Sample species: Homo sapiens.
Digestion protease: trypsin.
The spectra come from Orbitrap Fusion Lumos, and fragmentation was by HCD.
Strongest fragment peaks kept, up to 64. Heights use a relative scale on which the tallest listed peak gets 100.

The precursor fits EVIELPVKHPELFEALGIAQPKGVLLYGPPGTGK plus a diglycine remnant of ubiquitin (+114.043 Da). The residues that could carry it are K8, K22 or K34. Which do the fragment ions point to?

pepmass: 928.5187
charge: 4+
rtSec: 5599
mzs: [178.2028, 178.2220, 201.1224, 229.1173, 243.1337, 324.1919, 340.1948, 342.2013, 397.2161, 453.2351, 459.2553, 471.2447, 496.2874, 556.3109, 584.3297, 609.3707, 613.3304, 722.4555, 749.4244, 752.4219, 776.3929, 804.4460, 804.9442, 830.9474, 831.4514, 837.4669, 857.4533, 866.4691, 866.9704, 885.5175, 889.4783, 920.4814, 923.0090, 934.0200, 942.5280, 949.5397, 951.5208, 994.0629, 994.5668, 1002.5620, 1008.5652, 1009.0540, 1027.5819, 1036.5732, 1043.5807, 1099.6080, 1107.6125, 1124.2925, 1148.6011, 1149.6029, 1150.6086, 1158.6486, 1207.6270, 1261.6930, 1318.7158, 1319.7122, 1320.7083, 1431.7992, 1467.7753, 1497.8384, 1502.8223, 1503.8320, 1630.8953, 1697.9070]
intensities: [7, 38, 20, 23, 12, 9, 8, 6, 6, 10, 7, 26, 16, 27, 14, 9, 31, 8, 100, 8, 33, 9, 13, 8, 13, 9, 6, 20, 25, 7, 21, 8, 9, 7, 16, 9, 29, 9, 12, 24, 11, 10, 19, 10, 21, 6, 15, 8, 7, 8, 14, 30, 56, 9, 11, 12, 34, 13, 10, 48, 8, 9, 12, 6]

With the modification at K22, the peptide reads EVIELPVKHPELFEALGIAQPK(+114.04)GVLLYGPPGTGK. y7 at 613.3304, y8 at 776.3929 and y12 at 1158.6486 can be matched with the modification on K22, but not with it on K34. Take y14^2+ at 749.4244, b17^2+ at 951.5208 and y14 at 1497.8384: this evidence fits K22 and not K8.

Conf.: 99%
Peak identities: 459.2553 y5 | 556.3109 y6 | 613.3304 y7 | 776.3929 y8 | 889.4783 y9 | 1002.5620 y10 | 1158.6486 y12 | 1497.8384 y14 | 749.4244 y14^2+ | 934.0200 y18^2+ | 229.1173 b2 | 342.2013 b3 | 471.2447 b4 | 584.3297 b5 | 830.9474 b14^2+ | 866.4691 b15^2+ | 923.0090 b16^2+ | 951.5208 b17^2+ | 1043.5807 b19^2+ | 1107.6125 b20^2+ | 804.4460 y15-H2O^2+ | 804.9442 y15-NH3^2+ | 324.1919 b3-H2O | 453.2351 b4-H2O | 1027.5819 b9-H2O | 201.1224 a2 | 243.1337 internal IE | 340.1948 internal PK(+114.04) | 397.2161 internal PK(+114.04)G | 496.2874 internal PK(+114.04)GV | 609.3707 internal PK(+114.04)GVL | 722.4555 internal PK(+114.04)GVLL | 831.4514 b14^2+ isotope | 866.9704 b15^2+ isotope